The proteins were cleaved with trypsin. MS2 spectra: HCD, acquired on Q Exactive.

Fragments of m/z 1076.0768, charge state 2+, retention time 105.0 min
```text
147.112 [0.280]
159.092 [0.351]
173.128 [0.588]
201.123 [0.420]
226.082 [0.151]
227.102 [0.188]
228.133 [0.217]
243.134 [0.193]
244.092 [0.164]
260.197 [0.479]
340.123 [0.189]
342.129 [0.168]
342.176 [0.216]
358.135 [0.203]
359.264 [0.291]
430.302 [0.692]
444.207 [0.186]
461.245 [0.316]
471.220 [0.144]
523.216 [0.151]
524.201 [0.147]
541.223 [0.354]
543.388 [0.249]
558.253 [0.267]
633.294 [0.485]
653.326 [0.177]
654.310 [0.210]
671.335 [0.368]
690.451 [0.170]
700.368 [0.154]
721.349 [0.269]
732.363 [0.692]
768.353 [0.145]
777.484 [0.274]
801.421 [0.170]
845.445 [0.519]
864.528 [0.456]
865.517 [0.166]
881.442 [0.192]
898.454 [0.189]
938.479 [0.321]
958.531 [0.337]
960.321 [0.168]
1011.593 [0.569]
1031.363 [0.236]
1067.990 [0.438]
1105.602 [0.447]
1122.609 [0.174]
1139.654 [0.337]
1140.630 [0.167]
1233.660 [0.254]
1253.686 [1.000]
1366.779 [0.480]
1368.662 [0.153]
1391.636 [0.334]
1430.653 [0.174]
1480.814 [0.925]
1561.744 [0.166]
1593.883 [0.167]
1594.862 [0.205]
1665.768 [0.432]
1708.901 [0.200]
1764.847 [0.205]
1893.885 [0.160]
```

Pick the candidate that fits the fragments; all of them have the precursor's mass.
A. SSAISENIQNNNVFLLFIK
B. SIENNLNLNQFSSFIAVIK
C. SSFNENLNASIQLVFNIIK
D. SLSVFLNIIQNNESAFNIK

Selected: B, SIENNLNLNQFSSFIAVIK. Matched b and y ions stand at 2 for A, 19 for B, 2 for C and 3 for D.

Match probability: 99%
Matched peaks: y1 (147.112) | a2 (173.128) | b2 (201.123) | internal-EN-H2O (226.082) | internal-NL (228.133) | internal-IE (243.134) | internal-EN (244.092) | y2 (260.197) | internal-ENN-H2O (340.123) | internal-NNL (342.176) | internal-ENN (358.135) | y3 (359.264) | y4 (430.302) | b4 (444.207) | internal-IENN (471.220) | b5-NH3 (541.223) | y5 (543.388) | b5 (558.253) | b6-H2O (653.326) | b6-NH3 (654.310) | b6 (671.335) | y6 (690.451) | b7-NH3 (768.353) | y7 (777.484) | y8 (864.528) | b8-NH3 (881.442) | b8 (898.454) | y9 (1011.593) | y10-NH3 (1122.609) | y10 (1139.654) | y11 (1253.686) | y12 (1366.779) | y13 (1480.814) | y14 (1593.883)